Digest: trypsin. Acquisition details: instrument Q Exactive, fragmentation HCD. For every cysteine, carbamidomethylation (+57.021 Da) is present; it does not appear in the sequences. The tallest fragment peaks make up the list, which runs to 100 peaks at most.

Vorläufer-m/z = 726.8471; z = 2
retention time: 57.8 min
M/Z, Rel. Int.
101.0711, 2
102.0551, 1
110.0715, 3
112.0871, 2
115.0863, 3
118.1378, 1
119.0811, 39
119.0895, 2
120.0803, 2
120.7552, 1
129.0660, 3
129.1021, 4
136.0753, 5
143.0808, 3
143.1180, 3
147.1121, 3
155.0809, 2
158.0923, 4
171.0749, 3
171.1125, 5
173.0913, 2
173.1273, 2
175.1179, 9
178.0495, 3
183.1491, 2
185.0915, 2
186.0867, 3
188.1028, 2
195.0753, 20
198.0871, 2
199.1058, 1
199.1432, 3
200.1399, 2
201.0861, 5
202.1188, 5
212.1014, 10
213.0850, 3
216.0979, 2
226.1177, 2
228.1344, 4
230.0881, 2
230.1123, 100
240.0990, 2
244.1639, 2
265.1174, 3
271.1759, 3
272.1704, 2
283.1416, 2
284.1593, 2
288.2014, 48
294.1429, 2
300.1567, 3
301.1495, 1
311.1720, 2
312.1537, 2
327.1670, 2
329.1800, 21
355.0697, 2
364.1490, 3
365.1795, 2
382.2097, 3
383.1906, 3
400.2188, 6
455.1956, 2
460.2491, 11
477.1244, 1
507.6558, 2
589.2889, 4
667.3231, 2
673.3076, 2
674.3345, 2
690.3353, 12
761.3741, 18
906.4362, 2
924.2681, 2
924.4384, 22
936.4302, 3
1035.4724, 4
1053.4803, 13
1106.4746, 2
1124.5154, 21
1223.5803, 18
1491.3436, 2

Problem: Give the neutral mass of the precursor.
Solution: 1451.680 Da, the result of (m/z minus 1.00728) times 2.

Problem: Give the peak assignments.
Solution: y1 175.1179, y2 288.2014, y4 460.2491, y5 589.2889, y6 690.3353, y7 761.3741, y8 924.4384, y9 1053.4803, y10 1124.5154, y11 1223.5803, b2 230.1123, b3 329.1800, b4 400.2188, y1-NH3 158.0923, y2-NH3 271.1759, y6-NH3 673.3076, y9-H2O 1035.4724, y12-H2O(2+) 667.3231, b2-H2O 212.1014, b2-NH3 213.0850, b3-H2O 311.1720, b3-NH3 312.1537, b4-H2O 382.2097, b4-NH3 383.1906, a2 202.1188, int(VA-CO) 143.1180, int(AT-H2O) 155.0809, int(VA) 171.1125, int(AT) 173.0913, int(QV-CO) 200.1399, int(AE) 201.0861, int(QV) 228.1344, int(AEY) 364.1490, immonium Q 101.0711, immonium E 102.0551, immonium R-NH3 112.0871, immonium Y 136.0753

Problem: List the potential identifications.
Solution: TQVAEYATEGDLR
Confidence: 99%